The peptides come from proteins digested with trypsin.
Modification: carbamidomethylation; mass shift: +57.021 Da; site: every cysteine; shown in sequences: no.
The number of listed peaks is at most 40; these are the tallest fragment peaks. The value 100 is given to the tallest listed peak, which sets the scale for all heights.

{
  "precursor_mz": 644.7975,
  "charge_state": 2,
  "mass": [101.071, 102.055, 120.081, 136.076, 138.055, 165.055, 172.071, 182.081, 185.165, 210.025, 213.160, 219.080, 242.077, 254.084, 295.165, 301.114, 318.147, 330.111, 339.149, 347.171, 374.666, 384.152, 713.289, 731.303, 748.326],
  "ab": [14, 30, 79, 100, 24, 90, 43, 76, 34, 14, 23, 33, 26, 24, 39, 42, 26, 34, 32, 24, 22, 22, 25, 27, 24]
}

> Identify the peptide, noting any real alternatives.
NGETFQAM(+15.99)VLY
Confidence in the match: very strong, 99%

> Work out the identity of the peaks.
101.07	imm Q
102.06	imm E
120.08	imm F
136.08	imm Y
172.07	b(2)
182.08	y(1)
185.17	internal VL-CO
213.16	internal VL
219.08	internal AM(+15.99)
295.17	y(2)
301.11	b(3)
318.15	internal AM(+15.99)V
347.17	internal FQA
384.15	b(4)-H2O
731.30	b(7)-NH3
748.33	b(7)

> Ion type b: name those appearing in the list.
b2, b3 and b7.